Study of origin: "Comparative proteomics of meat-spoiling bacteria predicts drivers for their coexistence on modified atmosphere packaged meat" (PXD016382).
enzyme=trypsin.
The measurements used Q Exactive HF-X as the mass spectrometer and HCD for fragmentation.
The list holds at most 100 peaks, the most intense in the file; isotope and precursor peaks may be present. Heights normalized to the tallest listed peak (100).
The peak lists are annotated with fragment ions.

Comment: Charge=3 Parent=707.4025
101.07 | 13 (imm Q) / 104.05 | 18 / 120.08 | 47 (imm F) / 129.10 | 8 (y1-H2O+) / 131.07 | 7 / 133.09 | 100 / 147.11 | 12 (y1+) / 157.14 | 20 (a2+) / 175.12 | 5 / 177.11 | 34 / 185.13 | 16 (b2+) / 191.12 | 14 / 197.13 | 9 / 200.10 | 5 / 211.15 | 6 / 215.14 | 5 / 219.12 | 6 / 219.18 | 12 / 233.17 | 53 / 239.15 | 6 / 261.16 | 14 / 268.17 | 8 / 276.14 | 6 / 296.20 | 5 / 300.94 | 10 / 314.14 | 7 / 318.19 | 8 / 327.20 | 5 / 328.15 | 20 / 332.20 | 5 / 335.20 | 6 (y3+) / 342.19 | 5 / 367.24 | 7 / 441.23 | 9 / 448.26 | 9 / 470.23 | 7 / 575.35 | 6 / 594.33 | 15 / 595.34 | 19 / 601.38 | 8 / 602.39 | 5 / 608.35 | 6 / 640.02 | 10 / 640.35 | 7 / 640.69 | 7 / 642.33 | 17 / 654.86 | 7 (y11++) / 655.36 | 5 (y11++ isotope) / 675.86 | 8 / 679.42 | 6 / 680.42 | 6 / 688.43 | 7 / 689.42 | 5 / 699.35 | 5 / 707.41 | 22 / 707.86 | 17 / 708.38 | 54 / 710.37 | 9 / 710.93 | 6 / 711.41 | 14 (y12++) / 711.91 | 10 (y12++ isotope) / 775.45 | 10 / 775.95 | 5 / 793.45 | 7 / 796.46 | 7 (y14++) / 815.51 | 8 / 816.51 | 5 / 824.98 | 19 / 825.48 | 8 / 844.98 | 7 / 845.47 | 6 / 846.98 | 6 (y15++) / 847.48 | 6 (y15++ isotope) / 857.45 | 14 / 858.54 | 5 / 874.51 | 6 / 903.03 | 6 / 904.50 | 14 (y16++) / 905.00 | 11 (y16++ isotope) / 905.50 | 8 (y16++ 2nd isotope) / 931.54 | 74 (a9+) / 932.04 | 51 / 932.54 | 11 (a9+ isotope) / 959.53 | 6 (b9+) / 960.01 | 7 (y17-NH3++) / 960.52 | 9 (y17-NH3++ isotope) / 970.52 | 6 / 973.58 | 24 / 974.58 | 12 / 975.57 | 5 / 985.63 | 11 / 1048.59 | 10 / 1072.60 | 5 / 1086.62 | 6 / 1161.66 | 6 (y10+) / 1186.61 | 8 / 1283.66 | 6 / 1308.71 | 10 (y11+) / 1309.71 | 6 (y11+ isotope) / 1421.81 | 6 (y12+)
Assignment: LAQN(deam)TGIIFIDEIDKITSK
Posterior probability: 0.60
Not ruled out: LAQNTGIIFIDEIDKITSK selected as M+1, probability 0.30
The 1 Da shift has two readings: isotope or deamidation.